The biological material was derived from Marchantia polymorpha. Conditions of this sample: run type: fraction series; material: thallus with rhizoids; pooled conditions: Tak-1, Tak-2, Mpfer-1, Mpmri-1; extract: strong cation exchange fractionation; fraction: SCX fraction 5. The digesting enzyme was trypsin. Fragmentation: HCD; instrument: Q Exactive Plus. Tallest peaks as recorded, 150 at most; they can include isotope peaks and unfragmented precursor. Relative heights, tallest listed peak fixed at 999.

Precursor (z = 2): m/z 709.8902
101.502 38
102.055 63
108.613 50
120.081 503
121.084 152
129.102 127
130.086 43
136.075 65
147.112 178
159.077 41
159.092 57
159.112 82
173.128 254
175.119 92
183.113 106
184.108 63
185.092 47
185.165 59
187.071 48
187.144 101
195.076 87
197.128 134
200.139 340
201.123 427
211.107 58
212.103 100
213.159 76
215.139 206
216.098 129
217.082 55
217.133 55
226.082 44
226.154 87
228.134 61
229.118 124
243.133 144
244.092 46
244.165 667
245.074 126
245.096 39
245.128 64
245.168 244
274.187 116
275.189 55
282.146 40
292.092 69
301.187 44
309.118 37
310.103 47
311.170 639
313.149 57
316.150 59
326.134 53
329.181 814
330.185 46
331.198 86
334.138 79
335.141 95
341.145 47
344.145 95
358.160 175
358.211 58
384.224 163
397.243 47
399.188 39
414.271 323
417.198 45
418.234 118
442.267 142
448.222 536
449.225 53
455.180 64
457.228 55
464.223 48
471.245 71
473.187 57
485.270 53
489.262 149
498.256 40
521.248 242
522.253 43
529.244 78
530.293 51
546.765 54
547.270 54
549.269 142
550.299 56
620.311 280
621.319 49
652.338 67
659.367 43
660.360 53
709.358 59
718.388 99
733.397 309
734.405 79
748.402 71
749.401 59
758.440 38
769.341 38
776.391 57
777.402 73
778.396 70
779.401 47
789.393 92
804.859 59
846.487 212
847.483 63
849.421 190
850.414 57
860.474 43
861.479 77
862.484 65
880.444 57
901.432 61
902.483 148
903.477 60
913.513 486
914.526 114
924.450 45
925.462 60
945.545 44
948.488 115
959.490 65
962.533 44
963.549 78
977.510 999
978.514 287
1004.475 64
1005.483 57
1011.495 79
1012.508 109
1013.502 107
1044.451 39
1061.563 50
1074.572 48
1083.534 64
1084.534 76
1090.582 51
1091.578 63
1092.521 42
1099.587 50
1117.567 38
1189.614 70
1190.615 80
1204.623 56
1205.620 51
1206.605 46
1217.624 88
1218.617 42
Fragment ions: 147.112 is y1 | 448.222 is y4 | 549.269 is y5 | 620.311 is y6 | 733.397 is y7 | 880.444 is y8 | 977.510 is y9 | 489.262 is y9++ | 1090.582 is y10 | 1204.623 is y11 | 215.139 is b2 | 329.181 is b3 | 442.267 is b4 | 129.102 is y1-H2O | 130.086 is y1-NH3 | 334.138 is y3-NH3 | 384.224 is y4-CH4SO | 485.270 is y5-CH4SO | 913.513 is y9-CH4SO | 959.490 is y9-H2O | 197.128 is b2-H2O | 311.170 is b3-H2O | 187.144 is a2 | 301.187 is a3 | 414.271 is a4 | 358.211 is IPF internal | 530.293 is PFLAT internal | 120.081 is immonium F | 330.185 is b3 isotope | 449.225 is y4 isotope | 621.319 is y6 isotope | 734.405 is y7 isotope | 978.514 is y9 isotope | 1091.578 is y10 isotope | 1205.620 is y11 isotope
Peptide matches:
1. ITNIPFLATPM[Oxidation]GK - 0.99
Elemental formula: C65H107N15O18S
Precursor mass error: +1.4 ppm
Bond coverage: 9 of 12
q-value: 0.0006